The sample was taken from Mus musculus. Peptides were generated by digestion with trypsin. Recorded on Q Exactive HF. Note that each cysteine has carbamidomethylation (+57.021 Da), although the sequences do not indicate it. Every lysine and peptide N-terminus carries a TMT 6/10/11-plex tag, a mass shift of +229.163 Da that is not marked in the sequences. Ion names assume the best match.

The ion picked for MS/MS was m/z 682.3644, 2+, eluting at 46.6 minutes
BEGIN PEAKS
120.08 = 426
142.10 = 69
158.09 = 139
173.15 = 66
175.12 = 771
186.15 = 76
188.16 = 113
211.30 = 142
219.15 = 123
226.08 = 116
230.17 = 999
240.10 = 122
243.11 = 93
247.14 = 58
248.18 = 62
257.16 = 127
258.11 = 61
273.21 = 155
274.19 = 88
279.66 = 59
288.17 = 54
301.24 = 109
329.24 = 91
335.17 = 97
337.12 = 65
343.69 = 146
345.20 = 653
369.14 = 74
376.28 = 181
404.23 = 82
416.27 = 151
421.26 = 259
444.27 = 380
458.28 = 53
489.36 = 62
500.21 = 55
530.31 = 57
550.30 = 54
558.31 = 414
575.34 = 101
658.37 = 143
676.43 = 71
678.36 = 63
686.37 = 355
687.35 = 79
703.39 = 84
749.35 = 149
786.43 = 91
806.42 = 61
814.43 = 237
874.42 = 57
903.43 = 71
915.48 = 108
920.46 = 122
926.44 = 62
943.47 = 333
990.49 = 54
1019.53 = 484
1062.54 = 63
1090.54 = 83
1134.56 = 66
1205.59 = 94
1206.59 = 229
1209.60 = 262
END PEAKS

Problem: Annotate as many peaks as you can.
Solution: 175.12 (y1); 274.19 (y2); 421.26 (y3); 550.30 (y4); 678.36 (y5); 806.42 (y6); 920.46 (y7); 1019.53 (y8); 345.20 (b1); 444.27 (b2); 558.31 (b3); 686.37 (b4); 814.43 (b5); 943.47 (b6); 1090.54 (b7); 158.09 (y1-NH3); 257.16 (y2-NH3); 404.23 (y3-NH3); 903.43 (y7-NH3); 926.44 (b6-NH3); 416.27 (a2); 530.31 (a3); 658.37 (a4); 786.43 (a5); 915.48 (a6); 1062.54 (a7); 219.15 (int(FV-CO)); 240.10 (int(QE-H2O)); 243.11 (int(NQ)); 247.14 (int(FV)); 258.11 (int(QE)); 500.21 (int(NQQE)); 120.08 (imm(F)); 230.17 (tag ion)

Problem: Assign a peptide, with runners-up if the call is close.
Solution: DVNQQEFVR (confidence 99%)